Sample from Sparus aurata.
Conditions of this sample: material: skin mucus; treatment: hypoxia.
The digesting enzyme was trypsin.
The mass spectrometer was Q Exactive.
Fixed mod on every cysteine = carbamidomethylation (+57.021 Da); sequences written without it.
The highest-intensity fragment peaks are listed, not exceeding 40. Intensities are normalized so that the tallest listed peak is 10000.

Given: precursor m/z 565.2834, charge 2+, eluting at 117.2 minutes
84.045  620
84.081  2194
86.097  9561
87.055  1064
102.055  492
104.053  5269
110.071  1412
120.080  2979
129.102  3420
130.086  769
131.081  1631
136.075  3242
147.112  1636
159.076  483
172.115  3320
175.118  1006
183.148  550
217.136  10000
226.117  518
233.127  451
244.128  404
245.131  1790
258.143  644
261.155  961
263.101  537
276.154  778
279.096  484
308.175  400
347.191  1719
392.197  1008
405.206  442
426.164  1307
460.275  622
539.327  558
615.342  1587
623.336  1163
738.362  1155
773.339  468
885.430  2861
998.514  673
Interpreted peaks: 147.112: y1, 276.154: y2, 347.191: y3, 460.275: y4, 623.336: y5, 738.362: y6, 885.430: y7, 998.514: y8, 245.131: b2, 392.197: b3, 129.102: y1-H2O, 130.086: y1-NH3, 258.143: y2-H2O, 217.136: a2, 263.101: int(FD), 279.096: int(DY), 426.164: int(FDY), 84.045: E-H2O immonium, 84.081: K-NH3 immonium, 86.097: L/I immonium, 102.055: E immonium, 104.053: M immonium, 120.080: F immonium, 136.075: Y immonium
Best match: MLFDYLAEK (99%)
Formula: C53H80N10O15S | Precursor error: -0.3 ppm | Explained intensity: 78% | Cleavages seen: 8 of 8 | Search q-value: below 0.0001 | Precursor neutral mass: 1128.552 Da | Order not fixed by the main ion series: none